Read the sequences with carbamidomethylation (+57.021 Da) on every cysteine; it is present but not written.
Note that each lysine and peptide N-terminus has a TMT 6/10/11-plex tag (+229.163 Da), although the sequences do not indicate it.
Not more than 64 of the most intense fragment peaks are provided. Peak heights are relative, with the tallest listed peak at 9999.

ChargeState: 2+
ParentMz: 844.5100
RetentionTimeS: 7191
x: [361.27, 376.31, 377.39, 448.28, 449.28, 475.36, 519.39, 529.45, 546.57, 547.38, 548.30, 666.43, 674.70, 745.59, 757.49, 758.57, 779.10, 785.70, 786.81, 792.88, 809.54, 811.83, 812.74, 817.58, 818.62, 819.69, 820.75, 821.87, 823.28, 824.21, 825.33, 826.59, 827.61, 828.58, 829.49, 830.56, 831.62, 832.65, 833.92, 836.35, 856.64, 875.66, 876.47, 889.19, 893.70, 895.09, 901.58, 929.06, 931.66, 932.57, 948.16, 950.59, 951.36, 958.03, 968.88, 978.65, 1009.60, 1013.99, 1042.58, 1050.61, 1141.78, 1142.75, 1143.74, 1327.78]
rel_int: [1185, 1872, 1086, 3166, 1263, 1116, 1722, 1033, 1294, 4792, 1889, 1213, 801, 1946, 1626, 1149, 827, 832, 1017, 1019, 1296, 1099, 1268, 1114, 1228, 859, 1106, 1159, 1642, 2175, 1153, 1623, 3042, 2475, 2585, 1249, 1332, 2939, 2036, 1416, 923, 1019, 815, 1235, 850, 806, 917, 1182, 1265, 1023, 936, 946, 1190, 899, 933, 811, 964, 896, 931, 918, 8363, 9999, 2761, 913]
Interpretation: MSVPIVSAQAVK
Probability: 0.99
Modified residues: only the fixed ones
Calculated mass: 1687.0108 Da
Mass error: -3.2 ppm
Explained intensity: 48%
Cleavages seen: 9 of 11
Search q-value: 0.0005
Taxon: Homo sapiens
Measured neutral mass: 1687.005 Da
Stretches of unproven order: P4-I5, A8-Q9
Peak annotations:
| m/z | ion |
|---|---|
| 361.27 | b1 |
| 376.31 | y1 |
| 448.28 | b2 |
| 449.28 | b2 isotope |
| 475.36 | y2 |
| 519.39 | a3 |
| 529.45 | y3-NH3 or b3-H2O |
| 546.57 | y3 |
| 547.38 | b3 |
| 548.30 | b3 isotope |
| 745.59 | y5 |
| 757.49 | b5 |
| 832.65 | y6 |
| 856.64 | b6 |
| 931.66 | y7 |
| 1141.78 | y9 |
| 1142.75 | b9 |
| 1143.74 | b9 isotope |
| 1327.78 | y11 |

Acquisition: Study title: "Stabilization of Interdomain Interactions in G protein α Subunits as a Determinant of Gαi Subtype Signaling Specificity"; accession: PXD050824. Derived from Homo sapiens. enzyme=trypsin. Instrument and fragmentation method: Orbitrap Fusion, CID. Fragment masses are of low resolution, good to about 0.5 m/z.